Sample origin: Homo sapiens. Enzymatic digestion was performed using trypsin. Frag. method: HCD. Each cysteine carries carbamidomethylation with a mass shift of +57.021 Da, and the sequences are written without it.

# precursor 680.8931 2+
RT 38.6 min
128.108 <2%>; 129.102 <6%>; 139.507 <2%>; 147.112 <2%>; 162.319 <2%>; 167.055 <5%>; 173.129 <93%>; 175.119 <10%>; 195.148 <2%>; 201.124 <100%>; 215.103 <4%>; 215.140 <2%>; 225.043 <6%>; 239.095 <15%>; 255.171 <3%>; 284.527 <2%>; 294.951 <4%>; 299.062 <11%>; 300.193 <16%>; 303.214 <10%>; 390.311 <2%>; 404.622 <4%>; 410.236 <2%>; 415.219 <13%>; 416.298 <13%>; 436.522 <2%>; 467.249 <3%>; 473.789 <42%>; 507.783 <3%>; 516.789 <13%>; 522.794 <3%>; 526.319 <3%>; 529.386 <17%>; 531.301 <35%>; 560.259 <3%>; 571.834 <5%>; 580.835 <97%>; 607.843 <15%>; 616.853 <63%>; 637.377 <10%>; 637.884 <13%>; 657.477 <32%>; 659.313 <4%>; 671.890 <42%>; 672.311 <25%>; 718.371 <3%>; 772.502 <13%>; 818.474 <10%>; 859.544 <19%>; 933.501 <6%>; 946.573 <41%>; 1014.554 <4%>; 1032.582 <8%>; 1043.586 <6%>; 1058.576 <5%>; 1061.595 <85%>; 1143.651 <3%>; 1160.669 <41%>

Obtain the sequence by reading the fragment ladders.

Precursor neutral mass is 1359.772 Da (m/z 680.8931, charge state 2+).

From a start of water plus a proton (19.018), the y ions read from the C-terminal end:
y1 147.112: +128.094 = K
y2 303.214: +156.102 = R
y3 416.298: +113.084 = L/I
y4 529.386: +113.088 = L/I
y5 657.477: +128.091 = K
y6 772.502: +115.025 = D
y7 859.544: +87.042 = S
y8 946.573: +87.029 = S
y9 1061.595: +115.022 = a mass that would fit D
y10 1160.669: +99.074 = V
From: last y ion; to: whole peptide (MH+); difference: 200.11 = a gap, perhaps L/I + S, or T + V

b ions read from the N-terminal end; the starting point is a proton (1.007):
b2 201.124: +200.117 = a gap, perhaps L/I + S, or T + V
b3 300.193: +99.069 = V
b4 415.219: +115.026 = a mass that would fit D
b? 1058.576: +643.357 = a gap that this step does not resolve
Gap between the last b ion and the whole peptide (MH+, less water): 284.19 = a gap, perhaps K + R

Sequence with mass gaps: <gap 200.117>V<gap 115.026>SSDKLLRK. I and L are not distinguished.

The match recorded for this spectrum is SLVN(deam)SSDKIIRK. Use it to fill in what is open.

SL weighs 200.116, for the gap of 200.117.
N(deam) weighs 115.027, for the gap of 115.026.
Its calculated mass is 1359.772 Da, and the precursor gives 1359.772.

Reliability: 99%
Explained peaks: y1 = 147.11; y2 = 303.21; y3 = 416.30; y4 = 529.39; y5 = 657.48; y6 = 772.50; y7 = 859.54; y8 = 946.57; y8(2+) = 473.79; y9 = 1061.60; y9(2+) = 531.30; y10 = 1160.67; y10(2+) = 580.84; y11(2+) = 637.38; b2 = 201.12; b3 = 300.19; b4 = 415.22; b10 = 1058.58; b11(2+) = 607.84; y1-H2O = 129.10; y9-H2O = 1043.59; y9-NH3(2+) = 522.79; y10-NH3 = 1143.65; y10-H2O(2+) = 571.83; a2 = 173.13; precursor-H2O(2+) = 671.89; int(VN(deam)) = 215.10; y11(2+) M+1 = 637.88